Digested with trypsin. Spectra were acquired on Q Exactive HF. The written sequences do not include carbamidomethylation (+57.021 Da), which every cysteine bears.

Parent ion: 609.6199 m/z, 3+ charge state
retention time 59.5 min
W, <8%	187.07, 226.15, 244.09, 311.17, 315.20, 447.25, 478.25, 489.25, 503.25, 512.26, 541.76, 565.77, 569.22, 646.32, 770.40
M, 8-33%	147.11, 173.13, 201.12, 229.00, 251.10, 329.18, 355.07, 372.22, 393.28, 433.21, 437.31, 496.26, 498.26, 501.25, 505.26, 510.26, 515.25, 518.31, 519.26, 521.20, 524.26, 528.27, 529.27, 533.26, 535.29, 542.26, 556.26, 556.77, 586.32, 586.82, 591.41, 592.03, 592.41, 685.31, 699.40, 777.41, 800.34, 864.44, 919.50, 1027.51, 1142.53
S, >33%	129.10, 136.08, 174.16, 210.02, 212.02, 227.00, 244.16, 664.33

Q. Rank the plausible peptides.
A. ADGLDNVDYSIEYGAPK [confident, 99%]

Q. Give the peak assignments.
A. 129.10 y1-H2O; 136.08 immonium Y; 147.11 y1; 187.07 b2; 226.15 y2-H2O; 244.09 b3; 244.16 y2; 315.20 y3; 372.22 y4; 535.29 y5; 569.22 b6-NH3; 646.32 y6-H2O; 664.33 y6; 685.31 b7; 777.41 y7; 800.34 b8; 864.44 y8; 1027.51 y9; 1142.53 y10

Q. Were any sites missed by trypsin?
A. Missed sites: 0.

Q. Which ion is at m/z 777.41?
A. Ion y7 is the peak at m/z 777.41: the last 7 residues (IEYGAPK), charge 1+.